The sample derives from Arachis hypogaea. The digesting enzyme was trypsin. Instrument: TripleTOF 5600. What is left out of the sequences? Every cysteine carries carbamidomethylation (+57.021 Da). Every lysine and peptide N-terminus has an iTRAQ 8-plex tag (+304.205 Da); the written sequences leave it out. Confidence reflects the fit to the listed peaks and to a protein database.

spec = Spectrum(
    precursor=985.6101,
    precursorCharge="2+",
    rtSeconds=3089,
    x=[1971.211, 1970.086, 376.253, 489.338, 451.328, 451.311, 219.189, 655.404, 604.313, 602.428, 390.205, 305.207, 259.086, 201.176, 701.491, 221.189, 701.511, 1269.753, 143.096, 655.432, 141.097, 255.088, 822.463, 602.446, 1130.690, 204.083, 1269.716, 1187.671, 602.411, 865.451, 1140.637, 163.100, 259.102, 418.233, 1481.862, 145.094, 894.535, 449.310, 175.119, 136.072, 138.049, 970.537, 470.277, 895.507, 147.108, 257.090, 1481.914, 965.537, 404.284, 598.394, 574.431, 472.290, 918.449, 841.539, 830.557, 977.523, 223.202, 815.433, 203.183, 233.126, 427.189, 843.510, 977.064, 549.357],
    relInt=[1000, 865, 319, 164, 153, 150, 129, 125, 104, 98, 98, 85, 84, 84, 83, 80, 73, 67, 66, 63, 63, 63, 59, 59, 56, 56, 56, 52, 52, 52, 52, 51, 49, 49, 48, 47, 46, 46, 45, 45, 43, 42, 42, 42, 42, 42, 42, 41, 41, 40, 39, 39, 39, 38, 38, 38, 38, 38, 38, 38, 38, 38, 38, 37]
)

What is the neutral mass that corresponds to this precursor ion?
With 1.00728 as the proton mass, (m/z − 1.00728) × 2 = 1969.206 Da.

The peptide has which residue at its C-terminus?
K (lysine).

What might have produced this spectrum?
AILVEGLESVGFK
Match confidence: 99%
Other possibilities: none close

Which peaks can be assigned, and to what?
| m/z | ion |
|---|---|
| 376.253 | b1 |
| 451.311 | y1 |
| 489.338 | b2 |
| 574.431 | a3 |
| 598.394 | y2 |
| 602.411 | b3 |
| 655.404 | y3 |
| 701.491 | b4 |
| 970.537 | y6 |
| 977.064 | precursor-NH3^2 |
| 1140.637 | y8 |
| 1269.716 | y9 |
| 1481.862 | y11 |

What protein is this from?
Aminotransferase class I/classII large domain-containing protein (Ahy_A08g038286, A0A445BT26), residues 363 to 375 (shared; other genes: 1).